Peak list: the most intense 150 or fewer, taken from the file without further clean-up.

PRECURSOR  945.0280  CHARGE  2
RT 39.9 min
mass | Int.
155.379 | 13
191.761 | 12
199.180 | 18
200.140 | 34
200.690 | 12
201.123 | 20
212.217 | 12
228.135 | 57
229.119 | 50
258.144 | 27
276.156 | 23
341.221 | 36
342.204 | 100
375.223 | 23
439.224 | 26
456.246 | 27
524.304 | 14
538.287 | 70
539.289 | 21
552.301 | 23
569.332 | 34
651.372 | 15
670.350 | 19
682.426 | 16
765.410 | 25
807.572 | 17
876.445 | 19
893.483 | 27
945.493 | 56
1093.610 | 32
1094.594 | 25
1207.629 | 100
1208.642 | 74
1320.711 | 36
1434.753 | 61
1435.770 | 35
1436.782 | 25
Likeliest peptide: IDILNINSIQNIYVEK (prob. 99%)
Calculated monoisotopic mass: 1888.0306 Da
Bonds covered: 12 of 15
Observed mass: 1888.041 Da
Fragment ions: 342.204 b3+, 1207.629 y10+, 1208.642 y10+ isotope, 538.287 y4+, 1434.753 y12+, 228.135 internal LN, 229.119 b2+, 341.221 internal ILN, 1320.711 y11+, 569.332 b5+, 200.140 internal LN-CO, 1093.610 y9+, 456.246 internal DILN, 893.483 y7+, 258.144 y2-H2O+, 765.410 y6+, 276.156 y2+, 552.301 b5-NH3+, 375.223 y3+, 539.289 y4+ isotope, 201.123 a2+, 876.445 y7-NH3+, 682.426 b6+, 651.372 y5+

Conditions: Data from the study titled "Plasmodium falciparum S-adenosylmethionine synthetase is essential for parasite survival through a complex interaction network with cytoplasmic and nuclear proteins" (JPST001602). Conditions of this sample: organism: Plasmodium falciparum; strain: NF54; extract: streptavidin pull-down of biotinylated proteins; method: nanoLC-MS/MS Orbitrap Exploris 480 DDA positive mode. The proteins had been digested by trypsin. Which fragmentation method? HCD.